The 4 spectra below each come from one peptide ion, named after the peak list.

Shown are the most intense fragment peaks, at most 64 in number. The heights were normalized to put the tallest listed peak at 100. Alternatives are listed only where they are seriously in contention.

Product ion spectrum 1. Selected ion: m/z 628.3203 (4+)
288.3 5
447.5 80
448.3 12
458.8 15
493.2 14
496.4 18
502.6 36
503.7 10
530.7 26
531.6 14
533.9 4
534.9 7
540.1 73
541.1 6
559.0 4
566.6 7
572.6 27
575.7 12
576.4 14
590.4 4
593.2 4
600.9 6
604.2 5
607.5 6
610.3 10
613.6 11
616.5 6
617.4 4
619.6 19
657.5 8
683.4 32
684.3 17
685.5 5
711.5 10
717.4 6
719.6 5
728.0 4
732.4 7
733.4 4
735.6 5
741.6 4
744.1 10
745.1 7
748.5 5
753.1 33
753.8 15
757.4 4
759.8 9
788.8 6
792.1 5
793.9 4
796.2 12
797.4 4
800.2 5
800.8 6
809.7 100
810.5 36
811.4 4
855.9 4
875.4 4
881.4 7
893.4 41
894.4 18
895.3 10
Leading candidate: HLENKDLSLVHSMIPLGSC(+57.02)TMK
Reliability: fairly high
Formula: C107H180N30O33S3 | Calculated monoisotopic mass: 2509.2491 Da | Precursor error: +1.2 ppm | Cleavages seen: 6 of 21 | Precursor neutral mass: 2509.252 Da
Fragment ions: {"809.7": "b14^2", "447.5": "y8^2", "540.1": "b14^3", "893.4": "y8", "502.6": "b13^3", "753.1": "b13^2", "683.4": "y6", "572.6": "b15^3", "894.4": "y8+i", "684.3": "y6+i", "458.8": "b12^3", "575.7": "b10^2", "796.2": "y7", "744.1": "b13-18^2", "610.3": "b16^3", "875.4": "y8-18"}

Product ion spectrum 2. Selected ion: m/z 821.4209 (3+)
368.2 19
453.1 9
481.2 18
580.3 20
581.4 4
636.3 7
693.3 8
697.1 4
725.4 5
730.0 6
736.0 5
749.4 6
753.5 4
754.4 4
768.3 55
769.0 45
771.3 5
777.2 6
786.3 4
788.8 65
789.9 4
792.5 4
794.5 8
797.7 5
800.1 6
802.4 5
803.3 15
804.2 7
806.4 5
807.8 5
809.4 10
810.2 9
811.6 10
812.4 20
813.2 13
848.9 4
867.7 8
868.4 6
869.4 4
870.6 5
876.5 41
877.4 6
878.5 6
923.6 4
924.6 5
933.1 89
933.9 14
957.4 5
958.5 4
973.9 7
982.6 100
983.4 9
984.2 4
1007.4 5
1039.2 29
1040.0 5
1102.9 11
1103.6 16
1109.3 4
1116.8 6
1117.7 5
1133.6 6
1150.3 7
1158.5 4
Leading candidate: EQQIVIQSSGGLSKEEIENM(+15.99)VK
Reliability: high
Formula: C103H176N28O39S | Calculated monoisotopic mass: 2461.2370 Da | Precursor error: +1.6 ppm | Cleavages seen: 13 of 21 | Precursor neutral mass: 2461.241 Da
Fragment ions: {"982.6": "y18^2", "933.1": "y17^2", "769.0": "y14^2", "876.5": "y16^2", "1039.2": "y19^2", "580.3": "b5-18", "812.4": "y15^2", "368.2": "b3-18", "481.2": "b4-18", "1102.9": "y20^2", "867.7": "y16-18^2", "693.3": "y19^3 or b6-18", "636.3": "y5", "878.5": "y7", "749.4": "y6", "725.4": "y13^2", "1007.4": "y8", "697.1": "y12^2"}

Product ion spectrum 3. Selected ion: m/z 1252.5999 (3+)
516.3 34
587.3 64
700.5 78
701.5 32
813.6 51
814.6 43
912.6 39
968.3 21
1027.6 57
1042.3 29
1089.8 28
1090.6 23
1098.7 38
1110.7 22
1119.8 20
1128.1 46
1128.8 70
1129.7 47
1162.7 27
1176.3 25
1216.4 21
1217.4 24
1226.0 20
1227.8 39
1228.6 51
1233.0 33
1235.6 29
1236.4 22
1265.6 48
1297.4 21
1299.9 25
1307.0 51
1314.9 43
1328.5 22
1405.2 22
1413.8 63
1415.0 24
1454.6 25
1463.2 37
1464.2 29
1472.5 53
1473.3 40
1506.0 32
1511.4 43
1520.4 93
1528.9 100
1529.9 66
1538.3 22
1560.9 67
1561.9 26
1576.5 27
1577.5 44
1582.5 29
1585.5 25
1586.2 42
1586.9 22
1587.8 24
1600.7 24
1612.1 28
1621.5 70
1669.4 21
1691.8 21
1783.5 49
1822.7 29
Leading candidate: EIYC(+57.02)HQTC(+57.02)ATDTNNIQFVFDAVTDVIIANNLR
Reliability: fairly high
Formula: C162H251N45O54S2 | Calculated monoisotopic mass: 3754.7719 Da | Precursor error: +1.6 ppm | Cleavages seen: 12 of 31 | Precursor neutral mass: 3754.778 Da
Fragment ions: {"1528.9": "b26^2", "700.5": "y6", "1128.8": "y10", "1560.9": "y14", "587.3": "y5", "1413.8": "y13", "1027.6": "y9", "1472.5": "b25^2", "813.6": "y7", "1129.7": "y10+i", "1314.9": "b22^2", "912.6": "y8", "1227.8": "y11", "1098.7": "b18^2", "1463.2": "y26^2 or b25-18^2", "516.3": "y4", "701.5": "y6+i", "1089.8": "b18-18^2", "1576.5": "b27-18^2", "1561.9": "y14+i", "1585.5": "b27^2", "1415.0": "y13+i", "1110.7": "y10-18", "1586.9": "y28-18^2", "1691.8": "b14-17", "968.3": "y17^2", "1297.4": "y23^2"}

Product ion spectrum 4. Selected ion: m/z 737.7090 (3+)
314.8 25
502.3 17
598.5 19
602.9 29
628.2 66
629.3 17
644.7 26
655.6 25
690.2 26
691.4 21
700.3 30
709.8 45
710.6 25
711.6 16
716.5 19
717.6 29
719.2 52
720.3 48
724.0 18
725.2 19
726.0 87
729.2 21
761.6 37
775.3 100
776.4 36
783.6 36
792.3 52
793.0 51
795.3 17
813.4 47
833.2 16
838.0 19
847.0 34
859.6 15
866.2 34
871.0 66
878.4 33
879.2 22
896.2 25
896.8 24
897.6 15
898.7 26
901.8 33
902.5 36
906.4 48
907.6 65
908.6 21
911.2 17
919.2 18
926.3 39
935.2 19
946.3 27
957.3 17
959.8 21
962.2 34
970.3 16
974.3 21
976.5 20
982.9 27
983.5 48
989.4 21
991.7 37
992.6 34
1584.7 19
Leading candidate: DLYANIVLSGGTTMFPGIADR
Reliability: fairly high
Formula: C98H155N25O31S | Calculated monoisotopic mass: 2210.1042 Da | Precursor error: +0.5 ppm | Cleavages seen: 8 of 20 | Precursor neutral mass: 2210.105 Da
Fragment ions: {"775.3": "y7", "628.2": "y6", "719.2": "b14^2", "792.3": "b15^2", "906.4": "y8", "709.8": "b14-18^2", "926.3": "b18^2", "761.6": "y15^2", "991.7": "y19^2", "783.6": "b15-18^2", "776.4": "y7+i", "902.5": "b8", "602.9": "b12^2 or y12-18^2", "690.2": "b6", "655.6": "y13^2", "314.8": "y6^2", "989.4": "b9", "629.3": "y6+i"}

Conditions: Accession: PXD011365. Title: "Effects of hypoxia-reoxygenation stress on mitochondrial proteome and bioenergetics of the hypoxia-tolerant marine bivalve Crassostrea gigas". Species sampled: Magallana gigas. Cleaved with trypsin. Fragment m/z values are accurate only to about 0.5.